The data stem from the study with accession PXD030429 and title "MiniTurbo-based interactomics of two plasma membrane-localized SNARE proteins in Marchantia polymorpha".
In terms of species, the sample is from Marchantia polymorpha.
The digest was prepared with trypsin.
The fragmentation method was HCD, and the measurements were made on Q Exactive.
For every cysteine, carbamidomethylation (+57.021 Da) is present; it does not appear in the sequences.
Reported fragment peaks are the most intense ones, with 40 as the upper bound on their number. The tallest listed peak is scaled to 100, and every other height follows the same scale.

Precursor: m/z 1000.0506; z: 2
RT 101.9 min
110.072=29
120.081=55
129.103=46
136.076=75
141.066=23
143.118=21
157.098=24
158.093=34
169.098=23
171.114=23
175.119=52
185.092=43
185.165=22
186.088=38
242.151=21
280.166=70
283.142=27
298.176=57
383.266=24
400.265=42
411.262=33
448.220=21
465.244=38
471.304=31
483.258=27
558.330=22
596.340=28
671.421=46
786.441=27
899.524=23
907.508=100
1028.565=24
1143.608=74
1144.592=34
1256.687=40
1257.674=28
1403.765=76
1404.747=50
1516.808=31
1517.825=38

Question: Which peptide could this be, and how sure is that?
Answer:
1. NAPSIIFIDEIDSIAPKR: 99%

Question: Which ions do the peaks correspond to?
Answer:
y1+ 175.119
y3+ 400.265
y4+ 471.304
y6+ 671.421
y7+ 786.441
y8+ 899.524
y9+ 1028.565
y10+ 1143.608
y11+ 1256.687
y12+ 1403.765
y13+ 1516.808
y16++ 907.508
b2+ 186.088
b3+ 283.142
b5+ 483.258
b6+ 596.340
b5-H2O+ 465.244
a2+ 158.093
internal PS-CO 157.098
internal AP 169.098
internal PS 185.092
internal PSI-H2O 280.166
internal PSI 298.176
internal PSII 411.262
internal PSIIF 558.330
imm(F) 120.081

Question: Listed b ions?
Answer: b2, b3, b5 and b6.

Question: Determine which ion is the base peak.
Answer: It is y16++ at m/z 907.508: the last 16 residues (PSIIFIDEIDSIAPKR), charge 2+.

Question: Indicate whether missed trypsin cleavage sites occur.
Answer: 1 in total, after K17.